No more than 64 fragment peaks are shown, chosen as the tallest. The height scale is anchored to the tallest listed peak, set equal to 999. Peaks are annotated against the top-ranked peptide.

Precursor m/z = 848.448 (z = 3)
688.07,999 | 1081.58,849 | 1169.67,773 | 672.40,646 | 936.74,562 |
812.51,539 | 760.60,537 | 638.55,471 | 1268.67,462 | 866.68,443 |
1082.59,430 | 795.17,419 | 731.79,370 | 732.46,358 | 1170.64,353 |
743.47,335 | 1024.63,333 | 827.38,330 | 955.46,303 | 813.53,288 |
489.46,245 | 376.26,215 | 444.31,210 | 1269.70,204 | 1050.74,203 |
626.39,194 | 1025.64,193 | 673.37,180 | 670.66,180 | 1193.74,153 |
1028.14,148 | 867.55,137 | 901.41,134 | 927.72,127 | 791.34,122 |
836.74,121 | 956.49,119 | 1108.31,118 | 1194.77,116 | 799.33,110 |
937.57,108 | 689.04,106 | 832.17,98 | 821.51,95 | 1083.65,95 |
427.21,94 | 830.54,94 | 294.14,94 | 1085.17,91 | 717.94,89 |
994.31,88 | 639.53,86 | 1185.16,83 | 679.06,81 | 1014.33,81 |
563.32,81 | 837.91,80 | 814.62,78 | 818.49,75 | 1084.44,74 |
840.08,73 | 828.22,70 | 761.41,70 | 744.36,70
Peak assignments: y1 (376.26), y2 (489.46), y3 (626.39), y4 (812.51), y6 (1024.63), y7 (1081.58), y8^2 (638.55), y9^2 (688.07), y11^2 (795.17), y13^2 (901.41), y14^2 (936.74), y15^2 (994.31), y16^2 (1050.74), y17^2 (1108.31), b2 (444.31), b4 (672.40), b5 (743.47), b7 (955.46), b9 (1169.67), b10 (1268.67), b11^2 (731.79), b12^2 (760.60), b14^2 (866.68), b16^2 (1028.14), y9-18^2 (679.06), y14-18^2 or y5 (927.72), b4+i (673.37), b5+i (744.36), y4+i (813.53), b7+i (956.49), y6+i (1025.64), y7+i (1082.59), b9+i (1170.64), b10+i (1269.70)
Top hit: (+229.16)-VDIDAPDVDVH(+57.02)GPDWHLK(+229.16) - fairly confident, 90%
PTMs: a TMT 6/10/11-plex tag on the N-terminus, carbamidomethylation on H11 and a TMT 6/10/11-plex tag on K18
Formula: C109[13C]8H177N27[15N]2O34
Calculated mass: 2542.3222 Da
Cleavages seen: 14 of 17
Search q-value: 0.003
Protein: Neuroblast differentiation-associated protein AHNAK (AHNAK, Q09666)
Protein's organism: Homo sapiens
Precursor neutral mass: 2542.322 Da
Residues whose order the peaks leave open: P6-D7, V8-D9, P13-D14

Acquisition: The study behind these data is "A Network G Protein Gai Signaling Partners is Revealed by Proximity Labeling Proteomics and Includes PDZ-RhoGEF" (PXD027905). The sample was obtained from Homo sapiens. Digested with trypsin. Acquisition details: instrument Orbitrap Fusion, fragmentation CID. Low-resolution MS/MS; allow 0.5 m/z on fragment masses.